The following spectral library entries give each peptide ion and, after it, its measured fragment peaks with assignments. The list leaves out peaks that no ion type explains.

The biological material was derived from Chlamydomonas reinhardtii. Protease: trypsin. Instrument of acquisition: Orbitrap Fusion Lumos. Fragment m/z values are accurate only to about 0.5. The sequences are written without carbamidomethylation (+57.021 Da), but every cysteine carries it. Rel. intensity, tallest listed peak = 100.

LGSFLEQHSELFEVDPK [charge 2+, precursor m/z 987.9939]
[
* 226.19 : 9 (y2-18)
* 240.23 : 8 (b3-18)
* 244.16 : 100 (y2)
* 258.10 : 9 (b3)
* 359.26 : 7 (y3)
* 377.12 : 6 (a4)
* 387.29 : 7 (b4-18)
* 458.27 : 7 (y4)
* 518.37 : 10 (b5)
* 734.32 : 9 (y6)
* 747.39 : 7 (a7)
* 758.47 : 7 (b7-17)
* 775.44 : 10 (b7)
* 912.38 : 7 (b8)
* 981.45 : 10 (b9-18)
* 999.34 : 6 (b9)
* 1110.50 : 13 (b10-18)
* 1128.44 : 13 (b10)
* 1213.73 : 9 (a11)
* 1241.53 : 7 (b11)
* 1713.93 : 6 (b15-18)
]
Reliability: 0.99